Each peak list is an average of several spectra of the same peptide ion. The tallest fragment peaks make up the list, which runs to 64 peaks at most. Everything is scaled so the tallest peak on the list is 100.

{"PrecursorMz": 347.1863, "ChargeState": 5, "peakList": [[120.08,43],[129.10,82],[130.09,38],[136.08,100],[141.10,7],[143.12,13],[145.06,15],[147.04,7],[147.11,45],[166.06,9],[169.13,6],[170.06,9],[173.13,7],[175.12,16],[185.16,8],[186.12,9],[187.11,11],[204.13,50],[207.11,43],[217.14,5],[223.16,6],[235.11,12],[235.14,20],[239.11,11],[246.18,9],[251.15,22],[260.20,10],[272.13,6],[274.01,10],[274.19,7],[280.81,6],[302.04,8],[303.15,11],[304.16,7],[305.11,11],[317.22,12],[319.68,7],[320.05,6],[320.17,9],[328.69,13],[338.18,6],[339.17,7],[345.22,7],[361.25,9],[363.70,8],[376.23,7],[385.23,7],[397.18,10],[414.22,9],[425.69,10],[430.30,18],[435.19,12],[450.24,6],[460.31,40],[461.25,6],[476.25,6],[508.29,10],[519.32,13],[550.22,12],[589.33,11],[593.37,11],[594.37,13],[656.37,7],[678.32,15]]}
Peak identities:
147.11: y1 +K
204.13: y2 +G
317.22: y3 +I
519.32: y5 +TT
656.37: y6 +H
328.69: y6²⁺
385.23: y7²⁺ +I
320.17: b2 +YR
550.22: b4 +N[Deamidated]D
678.32: b5 +K
397.18: b6²⁺ +N[Deamidated]
425.69: b7²⁺ +G
129.10: y1-H2O
130.09: y1-NH3
186.12: y2-H2O
187.11: y2-NH3
319.68: y6-H2O²⁺
376.23: y7-H2O²⁺
303.15: b2-NH3
223.16: IH-CO internal
239.11: HT internal
251.15: IH internal
272.13: RN[Deamidated] internal
136.08: imm(Y)
Rank 1: YRN[Deamidated]DKN[Deamidated]GIIHTTIGK
Probability correct: 99%
Competing matches: none
Share of listed intensity explained: 52%
Protein: Large ribosomal subunit protein uL1 (rplA, P0A7L0)
Order taken from the database: Y1-R2, N3-D4

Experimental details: Biological source: Escherichia coli. Method used for fragmentation: HCD.